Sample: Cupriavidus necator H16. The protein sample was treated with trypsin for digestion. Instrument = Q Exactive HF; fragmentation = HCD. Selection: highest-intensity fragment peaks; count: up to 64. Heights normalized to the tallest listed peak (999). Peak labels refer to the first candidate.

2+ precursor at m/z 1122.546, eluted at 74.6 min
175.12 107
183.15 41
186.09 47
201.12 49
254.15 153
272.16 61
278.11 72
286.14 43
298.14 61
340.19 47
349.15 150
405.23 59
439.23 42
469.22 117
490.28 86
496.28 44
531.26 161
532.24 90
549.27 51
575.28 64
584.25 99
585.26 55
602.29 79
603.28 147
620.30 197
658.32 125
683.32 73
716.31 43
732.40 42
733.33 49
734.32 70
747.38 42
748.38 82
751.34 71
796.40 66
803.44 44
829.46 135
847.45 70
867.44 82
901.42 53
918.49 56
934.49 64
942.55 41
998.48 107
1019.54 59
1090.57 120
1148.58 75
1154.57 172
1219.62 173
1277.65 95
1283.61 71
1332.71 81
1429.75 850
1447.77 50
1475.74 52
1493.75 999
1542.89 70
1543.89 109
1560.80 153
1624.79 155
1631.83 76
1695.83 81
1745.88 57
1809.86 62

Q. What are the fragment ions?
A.
y1	175.12
int. NA	186.09
int. SI	201.12
b3-H2O	254.15
b3	272.16
int. YN	278.11
int. EGV	286.14
int. PLE	340.19
int. YNA	349.15
y3-CH4SO	405.23
y3	469.22
int. PLEGV	496.28
b5-H2O	531.26
b5-NH3	532.24
b5	549.27
y4	584.25
b6-H2O	602.29
b6-NH3	603.28
b6	620.30
y5	683.32
y6-CH4SO	732.40
b7-H2O	733.33
b7-NH3	734.32
y13²⁺	747.38
b7	751.34
y6	796.40
y7-CH4SO	803.44
y7	867.44
y8-CH4SO	934.49
y8	998.48
y10-CH4SO	1090.57
y10	1154.57
y11-CH4SO	1219.62
y11	1283.61
y13-CH4SO	1429.75
y13-H2O	1475.74
y13	1493.75
y14-CH4SO	1560.80
y14	1624.79
y15-CH4SO	1631.83
y15	1695.83
y16-CH4SO	1745.88
y16	1809.86

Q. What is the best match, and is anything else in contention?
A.
  ASIYNAMPLEGVMALVDFM(+15.99)R	99%

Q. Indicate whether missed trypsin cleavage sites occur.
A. Missed cleavages: none.

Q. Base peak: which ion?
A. m/z 1493.75: y13, the last 13 residues (PLEGVMALVDFMR), charge 1+.

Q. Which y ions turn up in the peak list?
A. y1, y3, y4, y5, y6, y7, y8, y10, y11, y13, y14, y15 and y16.

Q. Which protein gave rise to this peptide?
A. Phosphoserine aminotransferase (serC, Q0KDI3), residues 372 to 391.